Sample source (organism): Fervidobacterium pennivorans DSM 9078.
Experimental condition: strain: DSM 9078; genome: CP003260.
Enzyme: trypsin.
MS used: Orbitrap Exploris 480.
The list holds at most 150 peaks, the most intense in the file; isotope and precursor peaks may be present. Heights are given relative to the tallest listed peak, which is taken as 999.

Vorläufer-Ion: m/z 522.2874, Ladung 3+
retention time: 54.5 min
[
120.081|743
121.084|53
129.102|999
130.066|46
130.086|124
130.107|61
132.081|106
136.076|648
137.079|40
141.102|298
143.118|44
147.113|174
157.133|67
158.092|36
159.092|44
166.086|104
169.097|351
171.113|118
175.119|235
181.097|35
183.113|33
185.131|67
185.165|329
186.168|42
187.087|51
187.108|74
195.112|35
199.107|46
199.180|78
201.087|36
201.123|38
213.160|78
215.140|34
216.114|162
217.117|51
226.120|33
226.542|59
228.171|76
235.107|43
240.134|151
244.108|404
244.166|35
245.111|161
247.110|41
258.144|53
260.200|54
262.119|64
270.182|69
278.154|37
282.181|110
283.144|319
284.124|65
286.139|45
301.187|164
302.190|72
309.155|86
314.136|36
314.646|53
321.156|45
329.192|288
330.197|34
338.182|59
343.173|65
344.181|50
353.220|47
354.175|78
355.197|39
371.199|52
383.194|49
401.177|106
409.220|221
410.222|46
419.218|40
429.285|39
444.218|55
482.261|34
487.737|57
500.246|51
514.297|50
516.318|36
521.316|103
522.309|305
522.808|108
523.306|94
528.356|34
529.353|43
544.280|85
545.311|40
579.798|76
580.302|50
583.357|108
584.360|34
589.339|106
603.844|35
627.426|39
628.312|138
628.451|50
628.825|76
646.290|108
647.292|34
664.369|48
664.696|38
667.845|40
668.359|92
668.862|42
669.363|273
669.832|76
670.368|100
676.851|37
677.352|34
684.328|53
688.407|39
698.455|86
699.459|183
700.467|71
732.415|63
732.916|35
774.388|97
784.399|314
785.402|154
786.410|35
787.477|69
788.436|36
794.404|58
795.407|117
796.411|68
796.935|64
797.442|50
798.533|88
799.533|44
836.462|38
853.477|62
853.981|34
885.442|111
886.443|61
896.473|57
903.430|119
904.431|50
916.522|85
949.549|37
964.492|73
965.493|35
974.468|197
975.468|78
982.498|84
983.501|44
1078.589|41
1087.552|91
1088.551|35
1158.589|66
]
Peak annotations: 175.119 = y1, 338.182 = y2, 409.220 = y3, 784.399 = y6, 885.442 = y7, 982.498 = y8, 676.851 = y12(2+), 213.160 = b2, 583.357 = b6, 158.092 = y1-17, 321.156 = y2-17, 964.492 = y8-18, 667.845 = y12-18(2+), 185.165 = a2, 314.136 = internal-PTD, 120.081 = immonium F, 136.076 = immonium Y, 121.084 = immonium F isotope, 137.079 = immonium Y isotope, 186.168 = a2 isotope, 410.222 = y3 isotope, 584.360 = b6 isotope, 677.352 = y12(2+) isotope, 785.402 = y6 isotope, 786.410 = y6 2nd isotope, 886.443 = y7 isotope, 965.493 = y8-18 isotope, 983.501 = y8 isotope
Proposed peptides:
#1 VIKGGQPTDFLAYR, confident, 99%
Chemical formula: C72H113N19O20; Theoretical neutral mass: 1563.8409 Da; Share of listed intensity explained: 25%; Bonds covered: 7 of 13; Protein match: Alpha-amylase (Ferpe_1956, H9UER2); Species: Fervidobacterium pennivorans; Observed mass: 1563.840 Da; Order not fixed by the main ion series: V1-I2, K3-Q6, D9-L11